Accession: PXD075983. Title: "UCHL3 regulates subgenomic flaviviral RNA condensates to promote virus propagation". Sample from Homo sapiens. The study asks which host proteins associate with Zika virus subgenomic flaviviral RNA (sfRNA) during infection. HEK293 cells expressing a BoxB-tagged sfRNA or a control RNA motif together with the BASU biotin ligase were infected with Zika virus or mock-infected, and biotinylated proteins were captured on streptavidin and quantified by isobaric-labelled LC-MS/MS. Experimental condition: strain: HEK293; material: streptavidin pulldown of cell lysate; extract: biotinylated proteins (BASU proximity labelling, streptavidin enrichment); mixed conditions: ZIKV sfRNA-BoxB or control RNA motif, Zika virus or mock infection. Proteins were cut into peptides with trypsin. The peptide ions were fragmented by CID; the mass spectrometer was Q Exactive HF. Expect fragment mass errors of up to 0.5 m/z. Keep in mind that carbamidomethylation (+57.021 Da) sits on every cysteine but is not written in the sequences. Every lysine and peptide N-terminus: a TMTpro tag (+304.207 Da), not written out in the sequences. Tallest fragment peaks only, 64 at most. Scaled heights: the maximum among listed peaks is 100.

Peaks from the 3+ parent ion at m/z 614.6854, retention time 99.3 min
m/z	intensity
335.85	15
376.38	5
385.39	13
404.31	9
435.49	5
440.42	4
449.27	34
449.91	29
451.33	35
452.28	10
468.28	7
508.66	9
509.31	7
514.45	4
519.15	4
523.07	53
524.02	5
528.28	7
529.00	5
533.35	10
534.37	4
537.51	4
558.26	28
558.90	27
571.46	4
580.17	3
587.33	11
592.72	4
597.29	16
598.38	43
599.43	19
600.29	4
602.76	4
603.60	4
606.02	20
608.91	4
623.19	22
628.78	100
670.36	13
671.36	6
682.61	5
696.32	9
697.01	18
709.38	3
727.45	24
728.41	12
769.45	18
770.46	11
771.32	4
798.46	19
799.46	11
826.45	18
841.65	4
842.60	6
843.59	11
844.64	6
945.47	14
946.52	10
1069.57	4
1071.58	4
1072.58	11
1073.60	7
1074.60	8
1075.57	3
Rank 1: LDHVQFAEFK
Certainty: 99%
Modified residues: only the fixed ones; Formula: C74[13C]14H134N16[15N]4O22; Calculated monoisotopic mass: 1841.0333 Da; Mass error: +0.6 ppm; Protein match: Lysine-specific demethylase RSBN1L (RSBN1L, Q6PCB5); Measured neutral mass: 1841.034 Da
Annotated peaks:
- b6++, 523.07
- y2, 598.38
- y1, 451.33
- b5++, 449.27
- b7++, 558.26
- y3, 727.45
- b8++, 623.19
- y2 M+1, 599.43
- y4, 798.46
- b4, 769.45
- b3++, 335.85
- y5, 945.47
- b4++, 385.39
- b3, 670.36
- y3 M+1, 728.41
- y4 M+1, 799.46
- b4 M+1, 770.46
- y7++, 587.33
- y5 M+1, 946.52
- b2, 533.35
- y1 M+1, 452.28
- b9++, 696.32
- b3 M+1, 671.36
- b2 M+1, 534.37
- y6++, 537.51
- y3-H2O, 709.38